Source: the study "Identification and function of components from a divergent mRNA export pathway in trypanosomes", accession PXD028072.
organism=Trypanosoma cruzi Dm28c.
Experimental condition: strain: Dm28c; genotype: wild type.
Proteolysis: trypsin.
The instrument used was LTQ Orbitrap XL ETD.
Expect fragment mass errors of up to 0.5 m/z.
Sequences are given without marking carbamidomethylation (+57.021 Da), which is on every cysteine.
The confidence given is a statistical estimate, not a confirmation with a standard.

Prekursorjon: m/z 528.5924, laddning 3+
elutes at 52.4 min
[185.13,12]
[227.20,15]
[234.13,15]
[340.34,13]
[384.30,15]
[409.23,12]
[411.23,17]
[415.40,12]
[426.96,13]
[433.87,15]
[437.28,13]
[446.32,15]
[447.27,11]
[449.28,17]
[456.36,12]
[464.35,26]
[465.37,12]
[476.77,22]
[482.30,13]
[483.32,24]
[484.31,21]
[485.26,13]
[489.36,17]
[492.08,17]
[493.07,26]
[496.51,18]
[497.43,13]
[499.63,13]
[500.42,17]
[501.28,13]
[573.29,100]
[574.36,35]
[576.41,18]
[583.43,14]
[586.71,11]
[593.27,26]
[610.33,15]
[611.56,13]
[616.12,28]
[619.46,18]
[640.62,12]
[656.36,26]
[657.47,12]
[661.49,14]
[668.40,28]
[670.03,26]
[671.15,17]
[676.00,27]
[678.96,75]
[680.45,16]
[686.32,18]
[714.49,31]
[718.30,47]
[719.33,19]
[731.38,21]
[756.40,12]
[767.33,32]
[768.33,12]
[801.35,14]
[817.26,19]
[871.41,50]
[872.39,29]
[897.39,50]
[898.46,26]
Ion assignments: 234.13 y2 +SK; 446.32 y4 +VL; 593.27 y5 +M[+15.9949]; 680.45 y6 +S; 767.33 y7 +S; 384.30 y7^2+; 433.87 y8^2+ +V; 668.40 y12^2+; 718.30 b6; 817.26 b7 +V; 409.23 b7^2+; 496.51 b9^2+ +SS; 619.46 b11^2+ +M[+15.9949]V; 676.00 b12^2+ +L; 768.33 y7 isotope
Likeliest peptide: TFNPEEVSSM[+15.9949]VLSK
Assignment confidence: 0.99
Modified residues: oxidation on M10
Cleavages seen: 8 of 13
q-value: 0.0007
Order not fixed by the main ion series: T1-F2, N3-E6, S13-K14